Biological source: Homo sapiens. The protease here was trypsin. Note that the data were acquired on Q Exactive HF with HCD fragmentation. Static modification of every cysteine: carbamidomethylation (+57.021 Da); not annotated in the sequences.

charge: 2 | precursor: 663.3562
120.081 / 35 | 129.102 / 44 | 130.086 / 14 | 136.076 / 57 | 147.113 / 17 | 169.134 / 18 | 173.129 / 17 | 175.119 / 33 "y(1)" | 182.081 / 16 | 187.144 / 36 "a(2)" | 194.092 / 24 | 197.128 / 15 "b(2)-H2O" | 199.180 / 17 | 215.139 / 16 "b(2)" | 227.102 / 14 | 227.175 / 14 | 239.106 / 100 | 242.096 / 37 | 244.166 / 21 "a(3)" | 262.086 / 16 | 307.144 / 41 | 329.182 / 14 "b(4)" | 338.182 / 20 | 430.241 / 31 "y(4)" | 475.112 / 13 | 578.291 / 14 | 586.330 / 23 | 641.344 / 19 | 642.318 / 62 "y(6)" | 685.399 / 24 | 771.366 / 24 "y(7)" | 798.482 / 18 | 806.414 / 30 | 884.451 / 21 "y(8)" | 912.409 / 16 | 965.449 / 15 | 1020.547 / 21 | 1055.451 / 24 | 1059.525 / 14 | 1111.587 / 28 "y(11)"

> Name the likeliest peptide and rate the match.
LTGGLIEPDTPGR (very strong)

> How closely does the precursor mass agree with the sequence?
From the calculated m/z, 663.3566, an error of -0.6 ppm follows.

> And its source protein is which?
Plectin (PLEC, Q15149), residues 4530 to 4542.

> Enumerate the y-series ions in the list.
y1, y4, y6, y7, y8 and y11.

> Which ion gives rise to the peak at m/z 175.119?
The ion at m/z 175.119 is y(1), corresponding to the last residue (R), charge 1+.